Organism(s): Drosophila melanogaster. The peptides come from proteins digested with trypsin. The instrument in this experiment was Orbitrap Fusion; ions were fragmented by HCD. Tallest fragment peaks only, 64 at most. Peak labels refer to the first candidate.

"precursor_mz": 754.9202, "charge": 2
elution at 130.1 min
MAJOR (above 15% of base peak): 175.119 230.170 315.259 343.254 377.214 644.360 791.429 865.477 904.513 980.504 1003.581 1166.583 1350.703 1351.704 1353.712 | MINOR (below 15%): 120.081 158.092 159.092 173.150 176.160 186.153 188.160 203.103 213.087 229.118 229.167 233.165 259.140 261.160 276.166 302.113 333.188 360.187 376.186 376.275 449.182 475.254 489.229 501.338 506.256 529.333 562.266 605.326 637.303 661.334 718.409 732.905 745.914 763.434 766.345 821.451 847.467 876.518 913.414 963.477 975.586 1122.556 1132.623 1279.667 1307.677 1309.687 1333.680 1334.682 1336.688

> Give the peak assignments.
230.17 -> cleaved tag | 865.48 -> y7 | 644.36 -> b3 | 904.51 -> b5 | 1166.58 -> y9 | 791.43 -> b4 | 343.25 -> b1 | 315.26 -> a1 | 175.12 -> y1 | 377.21 -> y3 | 980.50 -> y8 | 1003.58 -> b6 | 1132.62 -> b7 | 259.14 -> y2-NH3 | 120.08 -> imm. F | 449.18 -> WDF internal | 529.33 -> b2 | 718.41 -> y6 | 158.09 -> y1-NH3 | 302.11 -> WD internal | 276.17 -> y2 | 605.33 -> y5 | 506.26 -> y4 | 876.52 -> a5 | 360.19 -> y3-NH3 | 376.19 -> DFL internal | 562.27 -> WDFL internal | 745.91 -> precursor-H2O++ | 203.10 -> TT internal | 261.16 -> FL internal | 763.43 -> a4 | 159.09 -> imm. W | 229.12 -> VE internal | 501.34 -> a2 | 489.23 -> y4-NH3 | 847.47 -> y7-H2O | 963.48 -> y8-NH3 | 233.17 -> FL-CO internal | 475.25 -> DFLV internal | 975.59 -> a6

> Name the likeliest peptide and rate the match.
#1 (tmt)-IWDFLVETTR (99%)

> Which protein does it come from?
RH61964p (Dmel\CG11147, Q9VMM9), residues 177 to 186.